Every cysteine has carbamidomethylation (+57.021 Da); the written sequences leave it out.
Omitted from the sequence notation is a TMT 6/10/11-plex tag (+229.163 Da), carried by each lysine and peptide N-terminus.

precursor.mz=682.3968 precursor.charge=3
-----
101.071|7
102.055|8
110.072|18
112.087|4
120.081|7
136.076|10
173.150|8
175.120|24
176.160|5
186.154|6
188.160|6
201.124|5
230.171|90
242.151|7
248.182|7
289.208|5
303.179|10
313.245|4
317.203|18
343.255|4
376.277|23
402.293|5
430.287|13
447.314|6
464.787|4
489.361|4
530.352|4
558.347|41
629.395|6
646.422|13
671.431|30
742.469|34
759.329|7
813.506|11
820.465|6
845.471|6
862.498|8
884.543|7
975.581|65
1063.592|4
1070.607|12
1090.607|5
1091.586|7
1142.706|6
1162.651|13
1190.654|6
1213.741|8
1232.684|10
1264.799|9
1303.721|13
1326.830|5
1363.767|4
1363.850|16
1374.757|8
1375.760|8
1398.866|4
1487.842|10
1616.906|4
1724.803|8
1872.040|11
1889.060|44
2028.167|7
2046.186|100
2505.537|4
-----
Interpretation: SLQLAAAADLSENKR
How sure: very strong, 99%
Modifications: only the fixed ones; Elemental formula: C82[13C]8H155N23[15N]2O28; Monoisotopic mass: 2044.1682 Da; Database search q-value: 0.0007; Source protein: PR domain zinc finger protein 2 (PRDM2, Q13029); Protein positions: 1652-1666; Species: Homo sapiens; Neutral mass: 2044.169 Da
Peak annotations:
ion	m/z
cleaved tag	230.171
y6	975.581
b3	558.347
b5	742.469
b4	671.431
y1	175.120
b1	317.203
b2	430.287
y3	646.422
y10	1303.721
b9	1070.607
b6	813.506
y9	1232.684
y12	1487.842
immonium E	102.055
y11 13C	1375.760
y11	1374.757
y5	862.498
immonium Q	101.071
b7	884.543
y5-NH3	845.471
y3-NH3	629.395
a1	289.208
y7	1090.607
a2	402.293
a3	530.352
immonium R-NH3	112.087

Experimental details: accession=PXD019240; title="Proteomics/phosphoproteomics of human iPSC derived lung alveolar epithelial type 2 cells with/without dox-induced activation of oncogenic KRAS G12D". Species: Homo sapiens. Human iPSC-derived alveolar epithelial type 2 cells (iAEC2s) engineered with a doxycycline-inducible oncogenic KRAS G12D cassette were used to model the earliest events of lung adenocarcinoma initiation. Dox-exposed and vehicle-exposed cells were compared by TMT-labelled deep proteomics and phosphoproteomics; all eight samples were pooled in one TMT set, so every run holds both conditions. Sample conditions: strain: iPSC line with NKX2-1 GFP and SFTPC tdTomato reporters; material: iPSC-derived alveolar epithelial type 2 cells; genotype: doxycycline-inducible KRAS G12D in AAVS1; extract: whole proteome; tmt mix: doxycycline vs vehicle. Cleavage enzyme: trypsin. Measured on Q Exactive HF-X. Fragment peaks have been charge-reduced to 1+ wherever their charge could be determined.